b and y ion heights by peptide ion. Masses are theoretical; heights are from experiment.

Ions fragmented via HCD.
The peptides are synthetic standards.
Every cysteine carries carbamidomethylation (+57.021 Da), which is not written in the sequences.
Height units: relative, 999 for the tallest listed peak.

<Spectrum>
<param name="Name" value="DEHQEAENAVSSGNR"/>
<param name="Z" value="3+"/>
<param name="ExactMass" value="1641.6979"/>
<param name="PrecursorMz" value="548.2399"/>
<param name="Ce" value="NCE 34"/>
<moz>175.119 245.077 260.627 310.162 346.183 382.136 420.162 433.215 477.183 510.194 512.702 520.247 619.316 639.237 690.353 710.274 804.396 839.317 953.360 1024.397</moz>
<rel_int>140 20 20 20 70 40 30 340 100 40 210 999 230 90 50 120 20 140 140 170</rel_int>
<ann>"y1" "b2" "y5++" "y6++" "y3" "b3" "b7++" "y4" "b8++" "b4" "b9++" "y5" "y6" "b5" "y7" "b6" "y8" "b7" "b8" "b9"</ann>
</Spectrum>

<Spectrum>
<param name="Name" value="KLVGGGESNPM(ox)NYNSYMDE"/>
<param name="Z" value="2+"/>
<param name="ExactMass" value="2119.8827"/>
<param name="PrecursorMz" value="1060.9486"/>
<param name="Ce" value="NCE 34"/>
<moz>148.060 242.186 263.087 341.255 394.128 398.276 455.298 470.248 512.319 543.766 557.191 600.788 641.362 682.319 728.394 739.341 782.857 842.437 864.388 939.489 1086.525 1200.568 1279.461 1363.631</moz>
<rel_int>110 80 509 250 320 60 60 90 50 40 80 120 200 190 200 40 160 999 40 50 180 120 60 70</rel_int>
<ann>"y1" "b2" "y2" "b3" "y3" "b4" "b5" "b10++" "b6" "b11++" "y4" "b12++" "b7" "b13++" "b8" "b14++" "b15++" "b9" "b16++" "b10" "b11" "b12" "y10" "b13"</ann>
</Spectrum>

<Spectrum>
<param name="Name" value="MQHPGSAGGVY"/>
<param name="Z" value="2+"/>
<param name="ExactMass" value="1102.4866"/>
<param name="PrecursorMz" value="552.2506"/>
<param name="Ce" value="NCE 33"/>
<moz>182.081 260.106 281.150 383.669 397.165 412.179 461.714 551.240 610.283 638.271 707.336 709.309 766.330 823.352 922.420</moz>
<rel_int>999 30 80 40 370 80 10 20 10 40 30 70 60 709 280</rel_int>
<ann>"y1" "b2" "y2" "b8++" "b3" "b9++" "b10++" "b5" "y7" "b6" "y8" "b7" "b8" "b9" "b10"</ann>
</Spectrum>

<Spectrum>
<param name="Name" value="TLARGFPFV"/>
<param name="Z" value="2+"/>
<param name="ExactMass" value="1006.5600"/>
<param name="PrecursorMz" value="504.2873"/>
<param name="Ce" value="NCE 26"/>
<moz>118.086 215.139 265.155 323.687 362.207 372.214 442.277 445.748 499.299 646.367 722.398 743.420 793.436 890.488 906.520</moz>
<rel_int>220 100 50 120 320 739 30 80 20 999 30 20 380 539 20</rel_int>
<ann>"y1" "b2" "y2" "b6++" "y3" "b7++" "b4" "b8++" "b5" "b6" "y6" "b7" "y7" "b8" "y8"</ann>
</Spectrum>

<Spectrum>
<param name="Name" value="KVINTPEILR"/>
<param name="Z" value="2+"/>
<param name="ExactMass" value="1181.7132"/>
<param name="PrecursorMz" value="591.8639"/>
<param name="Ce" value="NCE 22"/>
<moz>175.119 228.171 288.203 327.203 341.255 401.287 455.298 478.282 527.816 556.345 627.382 728.430 782.441 842.473 895.525 955.557 1008.609 1054.625</moz>
<rel_int>144 421 36 12 253 120 60 36 72 181 614 241 60 445 36 999 48 445</rel_int>
<ann>"y1" "b2" "y2" "b6++" "b3" "y3" "b4" "y8++" "y9++" "b5" "y5" "y6" "b7" "y7" "b8" "y8" "b9" "y9"</ann>
</Spectrum>

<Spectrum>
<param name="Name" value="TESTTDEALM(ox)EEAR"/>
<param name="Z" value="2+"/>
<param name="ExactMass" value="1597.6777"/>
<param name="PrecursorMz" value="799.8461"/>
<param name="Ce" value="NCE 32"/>
<moz>175.119 231.098 246.156 318.130 375.199 419.177 504.241 590.761 635.252 651.277 764.361 835.398 964.440 1079.467 1180.515 1281.563 1368.595</moz>
<rel_int>130 999 320 260 180 20 300 10 10 430 470 569 450 599 529 220 450</rel_int>
<ann>"y1" "b2" "y2" "b3" "y3" "b4" "y4" "y10++" "b6" "y5" "y6" "y7" "y8" "y9" "y10" "y11" "y12"</ann>
</Spectrum>

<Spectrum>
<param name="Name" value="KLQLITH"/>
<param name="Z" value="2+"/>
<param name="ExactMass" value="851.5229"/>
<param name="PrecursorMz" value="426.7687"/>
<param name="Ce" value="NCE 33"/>
<moz>156.077 242.150 242.186 257.124 370.208 370.245 483.293 596.413 611.351 697.461 724.435</moz>
<rel_int>999 300 60 669 130 30 90 40 100 40 150</rel_int>
<ann>"y1" "y4++" "b2" "y2" "y3" "b3" "y4" "b5" "y5" "b6" "y6"</ann>
</Spectrum>